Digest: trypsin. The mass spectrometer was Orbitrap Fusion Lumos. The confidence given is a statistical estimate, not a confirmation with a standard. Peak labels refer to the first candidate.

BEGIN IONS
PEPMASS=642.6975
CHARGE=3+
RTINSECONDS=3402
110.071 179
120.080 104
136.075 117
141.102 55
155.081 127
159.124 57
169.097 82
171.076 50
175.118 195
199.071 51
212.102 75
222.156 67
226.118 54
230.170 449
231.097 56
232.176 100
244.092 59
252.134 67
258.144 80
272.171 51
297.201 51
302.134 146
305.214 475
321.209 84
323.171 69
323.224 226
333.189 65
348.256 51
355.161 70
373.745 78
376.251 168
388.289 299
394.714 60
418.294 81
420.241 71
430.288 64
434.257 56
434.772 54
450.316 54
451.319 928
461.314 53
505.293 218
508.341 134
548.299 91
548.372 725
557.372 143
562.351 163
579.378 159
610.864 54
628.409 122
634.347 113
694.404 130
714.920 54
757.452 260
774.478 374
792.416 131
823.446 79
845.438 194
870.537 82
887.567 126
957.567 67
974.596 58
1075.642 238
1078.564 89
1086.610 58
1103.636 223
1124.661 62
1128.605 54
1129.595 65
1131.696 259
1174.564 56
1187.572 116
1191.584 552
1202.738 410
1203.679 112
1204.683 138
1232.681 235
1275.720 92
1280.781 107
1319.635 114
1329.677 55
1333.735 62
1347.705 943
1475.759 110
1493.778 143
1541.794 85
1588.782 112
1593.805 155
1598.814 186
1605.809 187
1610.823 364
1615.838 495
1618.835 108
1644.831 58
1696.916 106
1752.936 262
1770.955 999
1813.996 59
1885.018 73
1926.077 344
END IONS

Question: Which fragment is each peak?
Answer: 451.32 y1 +K[TMTpro]; 579.38 y2 +Q; 694.40 y3 +D; 823.45 y4 +E; 461.31 b1 +[TMTpro]-R; 323.22 b3 2+ +IA; 774.48 b4 +E; 887.57 b5 +L; 974.60 b6 +S; 1103.64 b7 +E; 1232.68 b8 +E; 1347.71 b9 +D; 1475.76 b10 +Q; 562.35 y2-NH3; 557.37 b2-NH3; 628.41 b3-NH3; 757.45 b4-NH3; 870.54 b5-NH3; 957.57 b6-NH3; 1086.61 b7-NH3; 1075.64 a7; 1204.68 a8; 1926.08 precursor; 305.21 whole tag

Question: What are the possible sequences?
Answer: {"[TMTpro]-RIAELSEEDQK[TMTpro]": "99%"}

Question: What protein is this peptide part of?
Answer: GTP-binding protein 4 (Gtpbp4, Q99ME9), residues 295 to 305.

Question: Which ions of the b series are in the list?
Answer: b1, b3, b4, b5, b6, b7, b8, b9 and b10.

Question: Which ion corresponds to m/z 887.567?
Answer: Peak at m/z 887.567, assigned b5: the first 5 residues (RIAEL), charge 1+.